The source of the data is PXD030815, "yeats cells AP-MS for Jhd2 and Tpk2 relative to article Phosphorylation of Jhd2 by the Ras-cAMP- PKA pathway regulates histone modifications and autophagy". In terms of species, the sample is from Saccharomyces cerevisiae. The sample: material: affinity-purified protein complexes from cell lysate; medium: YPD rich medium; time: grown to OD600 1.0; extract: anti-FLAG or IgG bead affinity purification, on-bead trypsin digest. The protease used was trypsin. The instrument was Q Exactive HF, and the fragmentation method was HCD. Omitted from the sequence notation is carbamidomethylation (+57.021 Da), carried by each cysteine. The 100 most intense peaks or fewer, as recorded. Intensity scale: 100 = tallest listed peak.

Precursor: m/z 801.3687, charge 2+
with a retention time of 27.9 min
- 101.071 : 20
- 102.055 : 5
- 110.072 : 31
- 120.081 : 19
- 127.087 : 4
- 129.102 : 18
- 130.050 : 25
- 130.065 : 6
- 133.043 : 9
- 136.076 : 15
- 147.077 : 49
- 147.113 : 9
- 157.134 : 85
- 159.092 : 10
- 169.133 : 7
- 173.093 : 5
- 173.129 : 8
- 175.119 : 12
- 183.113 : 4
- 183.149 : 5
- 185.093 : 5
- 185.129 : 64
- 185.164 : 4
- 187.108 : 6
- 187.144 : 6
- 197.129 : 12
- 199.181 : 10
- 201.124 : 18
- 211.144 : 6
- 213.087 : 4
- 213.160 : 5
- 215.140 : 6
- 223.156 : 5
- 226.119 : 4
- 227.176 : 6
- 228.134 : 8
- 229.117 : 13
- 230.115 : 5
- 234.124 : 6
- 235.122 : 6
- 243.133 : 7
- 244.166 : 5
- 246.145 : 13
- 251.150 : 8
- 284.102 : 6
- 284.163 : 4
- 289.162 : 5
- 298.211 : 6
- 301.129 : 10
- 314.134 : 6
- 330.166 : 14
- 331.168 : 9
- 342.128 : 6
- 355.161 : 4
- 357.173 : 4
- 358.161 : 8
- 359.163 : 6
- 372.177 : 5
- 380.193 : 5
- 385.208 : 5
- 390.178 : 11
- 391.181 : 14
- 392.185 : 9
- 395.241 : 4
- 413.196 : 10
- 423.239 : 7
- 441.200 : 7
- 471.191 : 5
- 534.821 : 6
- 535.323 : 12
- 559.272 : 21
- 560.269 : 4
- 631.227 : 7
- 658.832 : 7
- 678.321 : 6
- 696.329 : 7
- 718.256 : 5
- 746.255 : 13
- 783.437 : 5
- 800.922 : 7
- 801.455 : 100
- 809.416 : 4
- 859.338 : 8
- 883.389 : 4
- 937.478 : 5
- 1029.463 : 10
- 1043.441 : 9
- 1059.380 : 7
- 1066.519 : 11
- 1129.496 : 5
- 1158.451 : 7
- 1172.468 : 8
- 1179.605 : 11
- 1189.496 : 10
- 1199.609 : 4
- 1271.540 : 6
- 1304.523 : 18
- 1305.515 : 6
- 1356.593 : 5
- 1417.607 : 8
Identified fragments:
147.077  y1 +Q
246.145  y2 +V
559.272  y5 +PSE
696.329  y6 +H
1029.463  y9 +GFE
1189.496  y10 +C
1304.523  y11 +D
1417.607  y12 +I
185.129  b2 +AI
298.211  b3 +I
1356.593  b12
130.050  y1-17
228.134  y2-18
229.117  y2-17
357.173  y3-18
358.161  y3-17
678.321  y6-18
1172.468  y10-17
157.134  a2
185.093  int PS
199.181  int II-28
227.176  int II
314.134  int PSE
101.071  immonium Q
102.055  immonium E
110.072  immonium H
120.081  immonium F
133.043  immonium C(cam)
1305.515  y11 M+1
Sequence: AIIDCGFEHPSEVQ
Assignment confidence: 99%
Could also be: none
Modified residues: only the fixed ones; Theoretical neutral mass: 1600.7192 Da; Precursor error: +2.3 ppm; Share of listed intensity explained: 44%; Bonds covered: 8 of 13; Species: Saccharomyces cerevisiae; Measured neutral mass: 1600.723 Da; Order not fixed by the main ion series: A1-I2, G6-E8, P10-E12